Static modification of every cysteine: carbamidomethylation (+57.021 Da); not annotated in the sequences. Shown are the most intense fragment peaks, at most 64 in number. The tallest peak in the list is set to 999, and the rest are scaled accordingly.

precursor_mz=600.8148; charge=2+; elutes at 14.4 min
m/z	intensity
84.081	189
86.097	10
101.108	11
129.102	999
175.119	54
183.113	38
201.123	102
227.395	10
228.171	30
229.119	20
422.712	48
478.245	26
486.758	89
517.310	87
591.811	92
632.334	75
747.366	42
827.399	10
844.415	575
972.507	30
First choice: EVKPDDTQLR
Estimated confidence: 0.99
Runners-up: nothing close
PTMs: none
Explained intensity: 59%
Organism: Myxococcus xanthus
Precursor neutral mass: 1199.615 Da
Residues whose order the peaks leave open: E1-V2, T7-L9
Labelled peaks: [(844.415, "y7"), (84.081, "Imm-K-17"), (201.123, "a2"), (591.811, "precursor-18(2+)"), (486.758, "y8(2+)"), (517.310, "y4"), (632.334, "y5"), (175.119, "y1"), (422.712, "y7(2+)"), (747.366, "y6"), (972.507, "y8"), (228.171, "VK internal"), (478.245, "y8-17(2+)"), (229.119, "b2"), (101.108, "Imm-K"), (86.097, "Imm-L/I"), (827.399, "y7-17")]

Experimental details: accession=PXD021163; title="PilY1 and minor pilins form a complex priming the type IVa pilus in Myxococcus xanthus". Sampled organism(s): Myxococcus xanthus DK 1622. Sample conditions: strain: DK1622 derivative. Protease used: trypsin. Instrument of acquisition: Q Exactive.